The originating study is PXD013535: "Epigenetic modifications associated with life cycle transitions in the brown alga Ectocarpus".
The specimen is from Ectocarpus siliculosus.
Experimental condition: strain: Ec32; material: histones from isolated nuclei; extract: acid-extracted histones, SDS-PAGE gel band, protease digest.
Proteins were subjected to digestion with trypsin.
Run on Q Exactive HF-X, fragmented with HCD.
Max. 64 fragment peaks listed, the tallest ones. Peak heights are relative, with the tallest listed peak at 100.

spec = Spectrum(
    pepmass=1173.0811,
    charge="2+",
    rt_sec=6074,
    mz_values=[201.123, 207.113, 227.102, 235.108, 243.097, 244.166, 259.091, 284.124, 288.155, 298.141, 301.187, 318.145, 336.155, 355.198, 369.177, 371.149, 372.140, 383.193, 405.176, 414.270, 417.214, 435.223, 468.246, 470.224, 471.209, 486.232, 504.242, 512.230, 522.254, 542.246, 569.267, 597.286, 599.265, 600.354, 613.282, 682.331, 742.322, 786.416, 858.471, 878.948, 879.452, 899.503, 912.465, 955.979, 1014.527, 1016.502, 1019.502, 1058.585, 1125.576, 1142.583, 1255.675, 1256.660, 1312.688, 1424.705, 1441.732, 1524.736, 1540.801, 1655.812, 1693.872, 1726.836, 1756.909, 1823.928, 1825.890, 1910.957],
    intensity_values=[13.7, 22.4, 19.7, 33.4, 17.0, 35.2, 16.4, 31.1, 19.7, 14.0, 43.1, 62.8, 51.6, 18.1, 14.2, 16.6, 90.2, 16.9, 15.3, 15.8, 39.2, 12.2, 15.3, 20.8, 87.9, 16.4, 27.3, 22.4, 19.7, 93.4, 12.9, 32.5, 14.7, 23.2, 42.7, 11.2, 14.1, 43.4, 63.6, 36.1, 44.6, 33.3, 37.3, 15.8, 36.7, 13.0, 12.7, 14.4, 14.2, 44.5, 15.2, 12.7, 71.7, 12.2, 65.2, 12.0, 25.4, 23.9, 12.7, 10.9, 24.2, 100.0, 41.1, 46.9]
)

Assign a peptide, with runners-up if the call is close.
1) SFTVSPADVEGLQDLGEWLGPK, 0.90

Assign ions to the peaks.
244.166 is y2, 301.187 is y3, 414.270 is y4, 600.354 is y5, 786.416 is y7, 899.503 is y8, 1014.527 is y9, 1142.583 is y10, 1255.675 is y11, 1312.688 is y12, 1441.732 is y13, 1540.801 is y14, 1655.812 is y15, 1823.928 is y17, 912.465 is y17++, 1910.957 is y18, 955.979 is y18++, 235.108 is b2, 336.155 is b3, 435.223 is b4, 522.254 is b5, 1424.705 is y13-NH3, 318.145 is b3-H2O, 417.214 is b4-H2O, 504.242 is b5-H2O, 207.113 is a2, 201.123 is internal TV, 284.124 is internal PAD, 288.155 is internal TVS, 355.198 is internal VSPA, 383.193 is internal PADV, 486.232 is internal LGEW